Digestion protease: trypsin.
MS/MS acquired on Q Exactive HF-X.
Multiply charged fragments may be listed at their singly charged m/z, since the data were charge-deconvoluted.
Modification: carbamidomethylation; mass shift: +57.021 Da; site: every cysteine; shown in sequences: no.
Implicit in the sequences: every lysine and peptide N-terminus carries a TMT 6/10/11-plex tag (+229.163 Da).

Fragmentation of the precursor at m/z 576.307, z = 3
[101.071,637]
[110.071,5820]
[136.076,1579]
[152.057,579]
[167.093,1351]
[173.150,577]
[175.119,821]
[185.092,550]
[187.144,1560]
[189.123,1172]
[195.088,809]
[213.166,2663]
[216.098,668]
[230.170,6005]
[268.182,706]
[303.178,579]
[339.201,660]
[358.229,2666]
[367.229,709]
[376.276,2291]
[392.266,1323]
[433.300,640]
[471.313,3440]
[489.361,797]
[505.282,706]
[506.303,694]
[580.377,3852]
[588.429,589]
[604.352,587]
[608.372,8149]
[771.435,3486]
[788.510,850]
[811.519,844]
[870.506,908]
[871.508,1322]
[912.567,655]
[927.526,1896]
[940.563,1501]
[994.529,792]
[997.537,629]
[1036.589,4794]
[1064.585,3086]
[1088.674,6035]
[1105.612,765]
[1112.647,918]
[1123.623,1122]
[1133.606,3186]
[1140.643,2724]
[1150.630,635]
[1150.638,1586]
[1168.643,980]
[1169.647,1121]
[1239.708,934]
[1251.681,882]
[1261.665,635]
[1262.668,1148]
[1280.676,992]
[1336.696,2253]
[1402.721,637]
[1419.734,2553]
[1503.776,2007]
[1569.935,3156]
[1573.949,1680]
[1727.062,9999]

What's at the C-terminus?
The residue is glycine (G).

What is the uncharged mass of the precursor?
Neutral mass: 1725.899 Da; formula: (m/z − 1.00728) × 3.

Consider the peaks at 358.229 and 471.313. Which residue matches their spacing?
The spacing of 113.084 matches leucine or isoleucine (L/I), whose residue mass is 113.084.

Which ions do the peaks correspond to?
mz,ion
189.123,y2
358.229,b1
471.313,b2
608.372,b3
771.435,b4
870.506,b5
927.526,b6
1064.585,b7
1336.696,b10
1133.606,b8-H2O
1261.665,b9-H2O
1419.734,b11-H2O
580.377,a3
1036.589,a7
101.071,imm Q
110.071,imm H
136.076,imm Y
230.170,cleaved tag

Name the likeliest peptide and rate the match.
1. QLHYVGHSQGTTIG, firm, 99%

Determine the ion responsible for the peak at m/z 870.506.
The ion observed at m/z 870.506 is b5. It represents the first 5 residues (QLHYV), charge 1+.